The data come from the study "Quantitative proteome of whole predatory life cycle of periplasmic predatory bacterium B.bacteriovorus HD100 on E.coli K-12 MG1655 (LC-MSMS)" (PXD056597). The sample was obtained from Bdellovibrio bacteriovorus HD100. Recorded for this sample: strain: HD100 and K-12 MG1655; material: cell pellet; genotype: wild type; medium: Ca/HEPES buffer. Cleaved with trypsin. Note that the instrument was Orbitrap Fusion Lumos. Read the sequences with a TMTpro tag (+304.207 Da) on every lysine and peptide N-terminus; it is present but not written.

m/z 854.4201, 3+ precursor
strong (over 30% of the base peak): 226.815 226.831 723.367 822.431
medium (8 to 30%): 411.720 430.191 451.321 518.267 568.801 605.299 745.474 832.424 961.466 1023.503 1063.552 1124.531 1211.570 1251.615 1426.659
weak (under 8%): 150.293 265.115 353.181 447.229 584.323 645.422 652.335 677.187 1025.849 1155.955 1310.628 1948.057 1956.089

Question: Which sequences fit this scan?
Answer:
- MESAVSNLDVSYENLSAANSR - secure

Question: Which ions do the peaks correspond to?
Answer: b_4 = 723.367, b_5 = 822.431, y_11 = 1211.570, y_6 = 605.299, y_9 = 961.466, y_10 = 1124.531, y_8 = 832.424, y_5 = 518.267, b_7 = 1023.503, SNLD internal = 430.191, b_9 = 1251.615, y_4 = 447.229, y_12 = 1310.628

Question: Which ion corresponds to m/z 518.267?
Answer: Identity of m/z 518.267: y_5 - the last 5 residues (AANSR), charge 1+.

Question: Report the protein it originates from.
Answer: Flagellin (B9G79_15400, A0A1Z3NBK6), residues 213 to 233; the same sequence is also encoded elsewhere (other genes: 1).

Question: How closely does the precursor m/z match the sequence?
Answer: -0.6 ppm, based on a calculated m/z of 854.4206.